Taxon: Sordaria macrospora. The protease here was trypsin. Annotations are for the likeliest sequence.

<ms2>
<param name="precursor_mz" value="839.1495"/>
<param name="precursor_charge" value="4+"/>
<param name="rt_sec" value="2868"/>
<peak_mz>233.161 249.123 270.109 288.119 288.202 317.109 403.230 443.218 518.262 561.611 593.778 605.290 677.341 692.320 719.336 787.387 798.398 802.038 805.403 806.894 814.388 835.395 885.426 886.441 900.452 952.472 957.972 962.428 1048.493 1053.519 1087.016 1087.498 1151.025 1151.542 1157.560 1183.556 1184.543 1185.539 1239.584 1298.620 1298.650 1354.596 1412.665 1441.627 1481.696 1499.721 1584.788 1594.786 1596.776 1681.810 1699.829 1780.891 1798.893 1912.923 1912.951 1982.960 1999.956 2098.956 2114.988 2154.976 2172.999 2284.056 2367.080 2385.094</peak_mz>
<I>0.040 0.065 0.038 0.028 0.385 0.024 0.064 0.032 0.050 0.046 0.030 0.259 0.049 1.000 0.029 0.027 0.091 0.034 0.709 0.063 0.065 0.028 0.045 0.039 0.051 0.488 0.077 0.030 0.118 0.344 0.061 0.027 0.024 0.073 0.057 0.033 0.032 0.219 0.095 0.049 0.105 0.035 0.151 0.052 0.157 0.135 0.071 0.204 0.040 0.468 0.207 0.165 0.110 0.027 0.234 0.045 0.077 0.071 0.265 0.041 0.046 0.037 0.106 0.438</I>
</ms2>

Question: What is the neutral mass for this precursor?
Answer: The value is 3352.569 Da, the product of (m/z − 1.00728) and 4.

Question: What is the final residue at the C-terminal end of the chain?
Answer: Arginine (R)

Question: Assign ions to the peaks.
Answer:
- 288.202: y2+ +LR
- 403.230: y3+ +D
- 518.262: y4+ +D
- 605.290: y5+ +S
- 692.320: y6+ +S
- 805.403: y7+ +I
- 952.472: y8+ +F
- 1053.519: y9+ +T
- 1239.584: y11+ +GE
- 1354.596: y12+ +D
- 1441.627: y13+ +S
- 677.341: b6+
- 814.388: b7+ +H
- 885.426: b8+ +A
- 443.218: b8++
- 1048.493: b9+ +Y
- 1185.539: b10+ +H
- 1298.650: b11+ +I
- 1412.665: b12+ +N
- 1499.721: b13+ +S
- 806.894: b14++ +I
- 1699.829: b15+ +S
- 1798.893: b16+ +V
- 1912.951: b17+ +N
- 1999.956: b18+ +S
- 2114.988: b19+ +D
- 1151.025: b21++ +GE
- 787.387: y7-H2O+
- 1481.696: b13-H2O+
- 1594.786: b14-H2O+
- 798.398: b14-NH3++
- 1681.810: b15-H2O+
- 1780.891: b16-H2O+
- 1982.960: b18-NH3+
- 2154.976: b20-NH3+
- 2284.056: b21-NH3+
- 2385.094: b22-NH3+
- 1157.560: a10+
- 249.123: internal TF
- 270.109: internal GET-H2O
- 288.119: internal GET
- 317.109: internal NSD

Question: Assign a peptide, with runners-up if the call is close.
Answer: RTYANAHAYHINSISVNSDGETFISSDDLR, high

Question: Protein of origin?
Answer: Protein phosphatase PP2A regulatory subunit B (SMACR_04241, A0A8S8ZUE0), residues 181 to 210.

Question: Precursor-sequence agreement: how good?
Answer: That is an error of -0.6 ppm, since the calculated m/z is 839.1500.

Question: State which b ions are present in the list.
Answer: b6, b7, b8, b9, b10, b11, b12, b13, b14, b15, b16, b17, b18, b19 and b21.

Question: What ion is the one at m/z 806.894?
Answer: m/z 806.894 is assigned as b14++, that is, the first 14 residues (RTYANAHAYHINSI), charge 2+.